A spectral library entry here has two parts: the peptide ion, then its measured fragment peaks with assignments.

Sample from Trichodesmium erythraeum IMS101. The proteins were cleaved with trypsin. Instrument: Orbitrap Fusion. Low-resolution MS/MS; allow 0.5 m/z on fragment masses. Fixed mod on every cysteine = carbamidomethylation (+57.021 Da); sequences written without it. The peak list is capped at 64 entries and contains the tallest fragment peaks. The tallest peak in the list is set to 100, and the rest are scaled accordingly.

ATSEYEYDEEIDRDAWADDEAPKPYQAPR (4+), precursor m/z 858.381
129.03	12	?
136.09	16	imm Y
145.13	13	a2
155.06	12	b2-H2O
159.06	9	imm W
171.12	9	?
173.01	17	b2
189.09	13	?
217.00	14	?
226.13	33	?
242.05	10	b3-H2O
265.05	13	?
293.13	11	?
343.16	9	y3
478.71	18	y8++
479.17	11	?
514.25	18	y9++
514.78	10	?
578.84	19	y10++
579.28	11	?
634.27	10	y5
636.25	9	y11++
637.26	9	?
699.22	9	?
731.38	100	y6
732.32	58	y6 13C
733.32	14	?
761.16	11	?
781.73	11	?
800.53	13	?
824.65	10	?
825.07	27	y21+++
825.62	12	?
863.02	13	?
863.33	15	y22+++
863.67	16	?
875.89	9	?
917.34	16	?
917.66	26	y23+++
918.02	21	?
956.47	80	y8
957.48	49	y8 13C
958.41	15	?
960.38	13	?
960.68	19	y24+++
961.00	19	?
961.39	9	?
1014.69	20	?
1015.01	35	y25+++
1015.44	50	?
1015.93	9	?
1027.49	11	y9
1058.16	30	y26+++
1087.04	14	y27+++
1087.34	25	?
1087.74	12	?
1156.56	12	y10
1236.98	11	y21++
1237.53	9	?
1294.50	11	y22++
1294.98	9	?
1316.43	11	?
1376.59	9	?
1440.54	9	y24++ or y13-NH3
Confidence: 99%

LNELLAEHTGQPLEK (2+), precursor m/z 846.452
183.21	15	?
211.17	16	?
214.09	13	?
228.12	45	b2
244.07	23	?
258.15	17	?
276.18	13	y2
329.14	9	a3
340.11	32	b3-NH3
341.07	12	?
357.12	100	b3
358.12	9	b3 13C
424.25	12	?
425.23	18	?
442.29	10	a4
453.23	13	b4-NH3
468.21	10	y4-H2O
470.20	23	b4
471.21	9	b4 13C
486.24	74	y4
487.25	10	y4 13C
513.21	10	?
524.25	11	?
530.12	11	?
538.28	11	?
592.74	12	?
596.24	19	y5-H2O
597.18	9	y5-H2O 13C
612.31	9	?
624.14	13	?
671.33	28	y6
728.79	12	?
736.79	17	?
737.31	14	?
737.78	11	?
743.59	17	?
759.08	16	?
764.37	9	?
772.42	21	y7
773.38	16	?
795.02	12	?
818.38	13	?
834.36	10	?
850.32	10	?
863.87	10	?
891.38	10	y8-H2O
893.46	9	?
909.39	24	y8
910.34	14	y8 13C
911.38	9	?
930.42	13	?
962.80	11	?
979.41	9	?
1038.44	29	y9
1078.47	9	b10
1092.40	13	?
1109.46	50	y10
1110.48	17	y10 13C
1189.59	10	b11-NH3
1206.56	16	b11
1207.49	13	b11 13C
1222.43	16	?
1222.82	9	?
1223.56	13	?
Confidence: 99%

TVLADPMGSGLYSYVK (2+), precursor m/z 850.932
129.01	10	y1-H2O
136.11	8	imm Y
147.07	7	y1
157.09	7	?
173.07	86	a2
174.08	9	?
185.06	17	?
200.62	8	?
201.11	100	b2
202.10	10	?
268.09	7	?
286.12	11	a3
288.16	7	?
300.15	30	?
301.16	12	?
314.20	28	b3
315.09	9	?
357.13	8	a4
369.08	11	?
373.15	7	?
385.20	11	b4
409.16	8	y3
433.17	10	?
496.24	15	y4
497.21	9	?
515.28	10	?
543.15	11	?
544.19	8	?
545.14	8	?
601.21	16	?
601.76	17	y11++
659.30	20	y5
660.33	15	?
706.29	8	?
713.07	9	?
724.95	17	?
729.33	9	?
743.18	12	?
763.79	10	?
772.37	15	y6
772.89	8	?
773.29	8	?
793.53	10	?
816.21	11	?
829.43	15	y7
830.44	9	y7 13C
838.32	8	?
916.38	11	y8
917.47	11	?
930.92	7	?
938.38	9	?
946.42	9	?
956.48	13	y9-NH3
973.39	35	y9
974.46	16	y9 13C
1027.47	11	?
1028.58	8	?
1104.47	18	y10
1105.44	12	y10 13C
1201.49	72	y11
1202.53	78	?
1203.51	29	?
1316.58	16	y12
1388.58	10	?
Confidence: 99%

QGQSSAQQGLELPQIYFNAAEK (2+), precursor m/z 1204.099
186.10	15	b2
226.16	23	?
261.99	16	?
280.11	13	?
297.09	58	b3-NH3
314.15	33	b3
339.10	61	?
340.19	22	?
347.16	26	y3
356.21	18	?
366.14	14	?
367.16	13	?
382.16	14	?
384.11	23	b4-NH3
418.20	35	y4
419.14	13	y4 13C
425.16	14	?
435.19	48	?
436.15	17	?
452.23	16	?
453.05	18	?
454.09	20	?
496.19	16	?
502.23	35	?
523.22	16	?
524.27	25	?
532.24	41	y5
533.17	13	y5 13C
541.27	21	b6-H2O
544.25	16	?
559.26	17	b6
621.27	16	?
649.28	15	?
652.30	13	?
669.37	18	b7-H2O
670.35	19	b7-NH3
679.33	41	y6
680.25	21	y6 13C
749.30	15	?
763.34	15	?
764.35	13	?
797.32	15	b8-H2O
798.36	13	?
799.38	21	?
834.32	23	?
842.38	71	y7
843.39	40	y7 13C
855.37	24	b9-NH3
955.42	20	y8
956.51	25	?
1034.48	17	?
1066.48	14	y9-NH3
1097.47	14	b11-NH3
1164.51	14	?
1180.49	100	y10
1181.21	13	?
1181.60	63	?
1182.59	27	?
1209.51	12	b12-H2O
1210.54	15	b12-NH3
1227.61	13	b12
1293.53	21	y11
1294.61	16	y11 13C
1593.64	15	?
Confidence: 99%

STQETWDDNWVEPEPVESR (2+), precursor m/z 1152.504
175.15	10	y1
207.11	6	?
218.17	7	?
227.12	7	?
236.14	9	?
241.10	13	?
258.11	8	?
262.02	13	y2
284.16	9	?
292.15	7	?
325.17	7	?
367.20	8	?
455.10	8	?
506.26	10	?
527.15	7	?
535.17	7	?
569.19	9	?
587.32	42	y5
588.28	11	y5 13C
656.24	10	?
671.24	10	y11++
672.19	9	?
698.34	11	y6-H2O
723.12	8	?
733.69	9	?
760.14	11	?
769.27	9	?
772.03	9	?
773.36	9	?
788.59	12	?
796.26	18	?
799.57	9	?
805.27	7	?
813.41	100	y7
814.34	27	y7 13C
814.82	8	?
826.22	8	?
828.79	12	?
834.02	8	?
836.21	8	?
847.47	7	?
850.83	9	?
898.16	17	?
902.06	9	?
924.31	22	?
925.42	9	?
927.56	7	?
942.44	18	y8
967.09	9	?
969.51	6	?
1005.42	8	?
1010.37	7	?
1030.37	10	?
1041.55	37	y9
1042.48	18	y9 13C
1065.26	9	?
1157.28	7	?
1163.33	7	?
1204.86	8	?
1222.46	11	?
1227.53	10	y10
1228.60	17	?
1257.12	8	?
1342.57	18	?
Confidence: 99%